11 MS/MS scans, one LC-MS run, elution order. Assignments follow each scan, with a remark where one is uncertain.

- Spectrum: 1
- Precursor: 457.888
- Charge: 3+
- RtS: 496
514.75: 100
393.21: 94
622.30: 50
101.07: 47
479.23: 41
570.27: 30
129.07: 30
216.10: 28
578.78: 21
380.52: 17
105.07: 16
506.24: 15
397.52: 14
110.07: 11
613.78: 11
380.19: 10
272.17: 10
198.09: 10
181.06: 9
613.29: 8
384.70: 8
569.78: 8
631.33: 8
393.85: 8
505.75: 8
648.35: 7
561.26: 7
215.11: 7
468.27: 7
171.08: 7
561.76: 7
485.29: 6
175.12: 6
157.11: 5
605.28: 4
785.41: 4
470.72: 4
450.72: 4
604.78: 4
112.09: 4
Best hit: GASQAGDH(ox)FGRPR
Match probability: 25%
Alternative assignments: GASQAGDHFGRP(ox)R (20%)
The site of the modification is ambiguous.
Fragment assignments under the best match: 101.07 (a2) | 110.07 (H immonium) | 112.09 (R-NH3 immonium) | 129.07 (b2) | 157.11 (y1-H2O) | 175.12 (y1) | 198.09 (b3-H2O) | 216.10 (b3) | 272.17 (y2) | 384.70 (y6-NH3^2) | 393.21 (y6^2) | 450.72 (y7^2) | 468.27 (y4-NH3) | 470.72 (y8-NH3^2) | 479.23 (y8^2) | 485.29 (y4) | 505.75 (y9-H2O^2) | 506.24 (y9-NH3^2) | 514.75 (y9^2) | 569.78 (y10-H2O^2) | 570.27 (y10-NH3^2) | 578.78 (y10^2) | 613.29 (y11-H2O^2) | 613.78 (y11-NH3^2) | 622.30 (y11^2) | 785.41 (y6)

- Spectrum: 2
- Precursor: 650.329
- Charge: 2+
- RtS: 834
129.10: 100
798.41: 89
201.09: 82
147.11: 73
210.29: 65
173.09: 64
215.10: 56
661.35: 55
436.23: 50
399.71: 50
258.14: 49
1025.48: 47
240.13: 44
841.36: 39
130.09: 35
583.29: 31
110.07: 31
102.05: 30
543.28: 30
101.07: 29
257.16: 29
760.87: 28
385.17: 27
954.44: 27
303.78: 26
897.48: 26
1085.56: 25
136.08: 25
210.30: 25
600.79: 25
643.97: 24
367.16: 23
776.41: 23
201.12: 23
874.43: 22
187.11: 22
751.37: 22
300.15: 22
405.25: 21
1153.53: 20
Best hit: unidentified

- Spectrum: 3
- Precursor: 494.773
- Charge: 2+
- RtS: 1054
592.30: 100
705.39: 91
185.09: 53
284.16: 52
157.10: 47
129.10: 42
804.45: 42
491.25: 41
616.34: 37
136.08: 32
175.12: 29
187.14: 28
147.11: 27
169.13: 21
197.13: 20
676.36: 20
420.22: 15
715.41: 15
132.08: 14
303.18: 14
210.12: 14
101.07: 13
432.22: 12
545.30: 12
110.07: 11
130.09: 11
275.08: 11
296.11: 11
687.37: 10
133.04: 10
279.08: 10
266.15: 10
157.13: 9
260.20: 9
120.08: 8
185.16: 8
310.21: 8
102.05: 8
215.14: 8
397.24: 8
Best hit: SPVLTATSGR
Match probability: 99%
PTMs: none
Explained intensity: 62%
Peptide ends: one end was not made by the enzyme
Order taken from the database: S1-P2, T7-G9
Fragment assignments: 157.10 (a2) | 169.13 (internal PV-CO) | 175.12 (y1) | 185.09 (b2) | 187.14 (internal LT-CO) | 197.13 (internal PV) | 215.14 (internal LT) | 266.15 (b3-H2O) | 284.16 (b3) | 310.21 (internal PVL) | 397.24 (b4) | 420.22 (y4) | 491.25 (y5) | 592.30 (y6) | 687.37 (y7-H2O) | 705.39 (y7) | 804.45 (y8)

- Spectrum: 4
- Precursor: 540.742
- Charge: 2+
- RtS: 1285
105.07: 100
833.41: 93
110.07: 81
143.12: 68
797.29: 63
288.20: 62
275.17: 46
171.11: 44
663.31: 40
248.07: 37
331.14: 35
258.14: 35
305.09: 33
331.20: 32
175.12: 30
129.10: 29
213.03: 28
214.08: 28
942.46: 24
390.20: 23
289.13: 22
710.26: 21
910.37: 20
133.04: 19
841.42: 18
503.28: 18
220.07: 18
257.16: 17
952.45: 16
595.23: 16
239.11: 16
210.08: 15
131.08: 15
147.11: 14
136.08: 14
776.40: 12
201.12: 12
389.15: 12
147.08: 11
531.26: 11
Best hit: EKC(cam)EVC(cam)QK
Match probability: 55%
Alternative assignments: C(cam)SGDAIC(cam)GIK (5%)
Different peptides fit this precursor.
Fragment assignments under the best match: 129.10 (y1-H2O) | 133.04 (C(cam) immonium) | 147.11 (y1) | 257.16 (y2-H2O) | 258.14 (b2) | 275.17 (y2) | 663.31 (y5)

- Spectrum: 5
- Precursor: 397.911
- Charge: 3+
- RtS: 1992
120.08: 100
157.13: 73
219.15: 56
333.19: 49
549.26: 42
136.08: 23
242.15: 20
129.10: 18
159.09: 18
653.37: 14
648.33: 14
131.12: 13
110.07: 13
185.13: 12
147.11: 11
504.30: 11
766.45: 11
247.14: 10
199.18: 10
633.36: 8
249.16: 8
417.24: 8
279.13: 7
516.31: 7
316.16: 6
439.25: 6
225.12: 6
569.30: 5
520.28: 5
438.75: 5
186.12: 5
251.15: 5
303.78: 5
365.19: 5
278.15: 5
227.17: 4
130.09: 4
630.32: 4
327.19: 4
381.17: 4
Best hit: AILQIHVNK(cam)V
Match probability: 70%
Fragment assignments: 110.07 (H immonium) | 157.13 (a2) | 185.13 (b2) | 327.19 (y5^2) | 417.24 (y3) | 439.25 (y7-NH3^2) | 504.30 (y8^2) | 516.31 (y4) | 653.37 (y5) | 766.45 (y6)

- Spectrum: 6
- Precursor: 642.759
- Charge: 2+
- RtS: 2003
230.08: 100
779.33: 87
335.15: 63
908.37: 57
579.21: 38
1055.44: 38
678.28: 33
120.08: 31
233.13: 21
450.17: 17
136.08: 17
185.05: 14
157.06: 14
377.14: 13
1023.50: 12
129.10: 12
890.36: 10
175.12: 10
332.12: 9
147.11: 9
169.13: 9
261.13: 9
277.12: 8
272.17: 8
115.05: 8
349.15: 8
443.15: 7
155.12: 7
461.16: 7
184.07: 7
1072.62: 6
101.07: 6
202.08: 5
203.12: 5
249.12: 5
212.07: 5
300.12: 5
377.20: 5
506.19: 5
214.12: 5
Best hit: N(deam)NFETVEDC(cam)R
Match probability: 50%
Alternative assignments: NN(deam)FETVEDC(cam)R (45%)
The site of the modification is ambiguous.
Fragment assignments under the best match: 120.08 (F immonium) | 175.12 (y1) | 202.08 (a2) | 212.07 (b2-H2O) | 230.08 (b2) | 249.12 (internal FE-CO) | 277.12 (internal FE) | 335.15 (y2) | 349.15 (a3) | 377.14 (b3) | 450.17 (y3) | 506.19 (b4) | 579.21 (y4) | 678.28 (y5) | 779.33 (y6) | 890.36 (y7-H2O) | 908.37 (y7) | 1055.44 (y8)

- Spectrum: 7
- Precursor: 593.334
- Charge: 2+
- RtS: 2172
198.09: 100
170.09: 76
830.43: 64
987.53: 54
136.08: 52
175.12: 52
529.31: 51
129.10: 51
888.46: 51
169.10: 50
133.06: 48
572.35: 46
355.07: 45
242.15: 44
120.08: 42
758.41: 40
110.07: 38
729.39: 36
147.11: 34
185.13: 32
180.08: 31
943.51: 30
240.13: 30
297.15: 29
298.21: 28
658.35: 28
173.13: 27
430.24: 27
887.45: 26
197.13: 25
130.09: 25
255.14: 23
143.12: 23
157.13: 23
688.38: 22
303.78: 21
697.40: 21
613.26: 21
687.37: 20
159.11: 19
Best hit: AAVITAIDSAPR as its M+1 isotope
Match probability: 99%
PTMs: none
Explained intensity: 20%
Order taken from the database: A1-V3, I7-D8, S9-P11
Fragment assignments: 175.12 (y1) | 242.15 (b3) | 255.14 (y2-NH3) | 430.24 (y4) | 658.35 (y6) | 729.39 (y7) | 830.43 (y8) | 943.51 (y9)

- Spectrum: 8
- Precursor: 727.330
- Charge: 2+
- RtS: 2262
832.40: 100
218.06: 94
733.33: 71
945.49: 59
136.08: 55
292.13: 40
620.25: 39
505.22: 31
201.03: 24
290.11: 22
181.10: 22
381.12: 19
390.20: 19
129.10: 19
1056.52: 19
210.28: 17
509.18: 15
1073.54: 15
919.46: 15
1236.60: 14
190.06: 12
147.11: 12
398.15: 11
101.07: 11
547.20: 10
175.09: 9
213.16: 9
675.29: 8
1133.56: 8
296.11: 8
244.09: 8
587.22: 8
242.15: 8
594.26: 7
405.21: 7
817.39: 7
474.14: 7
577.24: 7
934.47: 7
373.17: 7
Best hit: none found

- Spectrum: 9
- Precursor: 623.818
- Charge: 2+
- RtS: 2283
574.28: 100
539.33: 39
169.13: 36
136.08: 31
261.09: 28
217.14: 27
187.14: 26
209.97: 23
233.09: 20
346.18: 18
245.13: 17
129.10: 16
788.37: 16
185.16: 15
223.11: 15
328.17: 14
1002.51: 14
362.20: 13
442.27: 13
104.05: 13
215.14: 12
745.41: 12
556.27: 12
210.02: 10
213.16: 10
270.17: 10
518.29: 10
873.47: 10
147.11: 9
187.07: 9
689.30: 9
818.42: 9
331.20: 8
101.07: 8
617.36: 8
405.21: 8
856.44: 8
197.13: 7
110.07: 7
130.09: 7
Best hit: LMTIVDPN(deam)NTK
Match probability: 95%
PTMs: deamidation on N8
Explained intensity: 42%
Order taken from the database: L1-M2, P7-N8, N9-T10
Fragment assignments: 104.05 (M immonium) | 129.10 (y1-H2O) | 130.09 (y1-NH3) | 147.11 (y1) | 217.14 (a2) | 245.13 (b2) | 328.17 (b3-H2O) | 346.18 (b3) | 362.20 (y3) | 556.27 (y5-H2O) | 574.28 (y5) | 689.30 (y6) | 788.37 (y7) | 1002.51 (y9)

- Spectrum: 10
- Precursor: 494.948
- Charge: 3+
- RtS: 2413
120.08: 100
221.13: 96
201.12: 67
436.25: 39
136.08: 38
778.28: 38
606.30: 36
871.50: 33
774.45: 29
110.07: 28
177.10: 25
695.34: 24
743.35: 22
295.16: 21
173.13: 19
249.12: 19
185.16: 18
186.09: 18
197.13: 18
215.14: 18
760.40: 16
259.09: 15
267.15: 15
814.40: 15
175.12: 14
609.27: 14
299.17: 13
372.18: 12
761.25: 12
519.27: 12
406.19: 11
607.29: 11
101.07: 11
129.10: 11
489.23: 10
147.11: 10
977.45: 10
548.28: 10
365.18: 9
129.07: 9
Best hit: EIANLAPPTMK(cam)IK
Match probability: 30%
Alternative assignments: EIANLAPPTM(cam)KIK (5%)
The site of the modification is ambiguous.
Fragment assignments under the best match: 129.10 (y1-H2O) | 147.11 (y1) | 215.14 (a2) | 436.25 (y7^2) | 774.45 (y6) | 871.50 (y7)

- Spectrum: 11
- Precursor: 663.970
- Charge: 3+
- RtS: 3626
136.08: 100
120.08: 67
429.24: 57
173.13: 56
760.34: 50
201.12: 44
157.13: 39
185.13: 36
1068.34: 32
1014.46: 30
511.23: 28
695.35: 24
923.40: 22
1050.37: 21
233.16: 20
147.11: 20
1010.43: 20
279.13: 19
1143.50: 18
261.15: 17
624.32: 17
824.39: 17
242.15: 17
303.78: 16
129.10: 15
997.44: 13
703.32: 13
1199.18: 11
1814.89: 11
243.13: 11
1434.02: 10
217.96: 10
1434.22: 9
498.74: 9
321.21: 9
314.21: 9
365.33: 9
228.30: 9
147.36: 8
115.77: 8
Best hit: SLIQFEN(deam)FSYGNC(cam)PANK
Match probability: 65%
Alternative assignments: SLIQ(deam)FENFSYGNC(cam)PANK (15%); SLIQFENFSYGNC(cam)PANK as its M+1 isotope (10%)
A deamidated peptide is hard to tell from a heavier isotope of the unmodified one.
Fragment assignments under the best match: 120.08 (F immonium) | 129.10 (y1-H2O) | 136.08 (Y immonium) | 147.11 (y1) | 173.13 (a2) | 201.12 (b2) | 242.15 (internal IQ) | 261.15 (y2) | 314.21 (b3) | 429.24 (y4) | 703.32 (y6) | 760.34 (y7) | 923.40 (y8) | 1010.43 (y9)

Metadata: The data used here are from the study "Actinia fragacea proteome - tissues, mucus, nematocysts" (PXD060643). Source organism: Actinia fragacea. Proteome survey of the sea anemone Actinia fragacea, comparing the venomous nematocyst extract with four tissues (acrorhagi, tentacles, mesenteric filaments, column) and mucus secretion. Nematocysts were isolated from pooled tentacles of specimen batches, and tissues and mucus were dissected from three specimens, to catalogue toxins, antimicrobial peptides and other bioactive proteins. Digestion protease: trypsin. Fragmentation was carried out by HCD, with Q Exactive HF as the instrument.